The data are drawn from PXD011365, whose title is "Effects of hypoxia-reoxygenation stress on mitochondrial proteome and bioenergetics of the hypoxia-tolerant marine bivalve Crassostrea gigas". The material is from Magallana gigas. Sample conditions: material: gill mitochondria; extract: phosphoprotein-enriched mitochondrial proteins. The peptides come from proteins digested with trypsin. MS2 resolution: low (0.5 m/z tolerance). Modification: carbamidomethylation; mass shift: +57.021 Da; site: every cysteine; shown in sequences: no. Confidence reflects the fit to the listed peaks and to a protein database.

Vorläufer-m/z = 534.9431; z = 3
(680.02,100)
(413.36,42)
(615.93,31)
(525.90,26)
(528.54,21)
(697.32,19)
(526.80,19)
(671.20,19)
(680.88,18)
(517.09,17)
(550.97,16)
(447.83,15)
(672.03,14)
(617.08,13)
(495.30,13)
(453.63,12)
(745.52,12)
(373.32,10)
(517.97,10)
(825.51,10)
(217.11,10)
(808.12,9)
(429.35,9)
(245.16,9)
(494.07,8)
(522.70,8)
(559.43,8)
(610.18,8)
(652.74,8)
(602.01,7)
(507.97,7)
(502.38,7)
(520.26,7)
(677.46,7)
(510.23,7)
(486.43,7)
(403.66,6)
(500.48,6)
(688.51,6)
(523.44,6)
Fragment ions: a(2) (217.11) | b(2) (245.16) | y(3) or b(3) (373.32) | b(7)++ (429.35) | b(8)++ (494.07) | y(8)++ (495.30) | y(4) (502.38) | y(9)++ (559.43) | y(10)++ or b(10)++ (615.93) | y(11)++ (680.02) | y(12)++ (745.52)
Best match: LMQIQKDEDEVVR (prob. 99%)
Modifications: none
Calculated mass: 1601.8083 Da
Share of listed intensity explained: 37%
Bond coverage: 7 of 12
Observed mass: 1601.807 Da
Residues the ladder does not order: Q3-I4, K6-D7, E10-R13